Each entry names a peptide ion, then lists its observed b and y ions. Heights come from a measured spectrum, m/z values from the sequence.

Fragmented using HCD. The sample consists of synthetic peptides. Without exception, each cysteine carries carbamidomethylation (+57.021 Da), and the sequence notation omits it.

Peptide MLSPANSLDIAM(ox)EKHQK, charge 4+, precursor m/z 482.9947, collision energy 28
• 147.11(9.00%) (y_1)
• 245.13(14.00%) (b_2)
• 270.67(1.00%) (y_4 2+)
• 275.17(4.00%) (y_2)
• 332.16(6.00%) (b_3)
• 408.71(2.00%) (y_6 2+)
• 410.22(2.00%) (y_10 3+)
• 412.23(17.00%) (y_3)
• 429.22(5.00%) (b_4)
• 444.22(17.00%) (y_7 2+)
• 477.24(6.00%) (y_12 3+)
• 500.25(12.00%) (b_5)
• 500.77(22.00%) (y_8 2+)
• 533.27(7.00%) (y_14 3+)
• 540.33(2.00%) (y_4)
• 558.28(100.00%) (y_9 2+)
• 562.28(5.00%) (y_15 3+)
• 614.30(8.00%) (b_6)
• 614.82(26.00%) (y_10 2+)
• 658.34(16.00%) (y_11 2+)
• 669.37(2.00%) (y_5)
• 701.33(10.00%) (b_7)
• 715.36(8.00%) (y_12 2+)
• 750.88(2.00%) (y_13 2+)
• 799.40(2.00%) (y_14 2+)
• 816.40(5.00%) (y_6)
• 887.44(7.00%) (y_7)

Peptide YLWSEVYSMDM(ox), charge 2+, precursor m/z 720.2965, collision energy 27
• 166.05(75.98%) (y_1)
• 277.15(27.00%) (b_2)
• 281.08(100.00%) (y_2)
• 412.12(32.01%) (y_3)
• 499.15(54.00%) (y_4)
• 550.27(16.00%) (b_4)
• 662.22(77.00%) (y_5)
• 679.31(24.00%) (b_5)
• 761.28(13.00%) (y_6)
• 778.38(34.01%) (b_6)

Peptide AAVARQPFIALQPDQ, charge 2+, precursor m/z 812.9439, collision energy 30
• 147.08(14.00%) (y_1)
• 242.15(4.00%) (b_3)
• 262.10(18.01%) (y_2)
• 313.19(2.00%) (b_4)
• 359.16(100.00%) (y_3)
• 421.24(4.00%) (b_8 2+)
• 469.29(4.00%) (b_5)
• 477.78(7.00%) (b_9 2+)
• 487.21(5.00%) (y_4)
• 513.30(9.00%) (b_10 2+)
• 597.35(5.00%) (b_6)
• 841.47(4.00%) (b_8)
• 954.55(11.00%) (b_9)
• 1025.59(11.00%) (b_10)
• 1138.67(13.00%) (b_11)
• 1266.73(50.00%) (b_12)

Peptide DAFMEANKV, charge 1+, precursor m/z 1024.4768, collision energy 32
• 187.07(11.00%) (b_2)
• 246.18(18.99%) (y_2)
• 334.14(100.00%) (b_3)
• 360.22(27.00%) (y_3)
• 431.26(23.00%) (y_4)
• 465.18(23.00%) (b_4)
• 560.30(15.00%) (y_5)
• 594.22(27.00%) (b_5)
• 665.26(16.00%) (b_6)
• 691.34(7.00%) (y_6)
• 779.30(3.00%) (b_7)
• 838.41(8.00%) (y_7)
• 907.40(3.00%) (b_8)
• 909.45(6.00%) (y_8)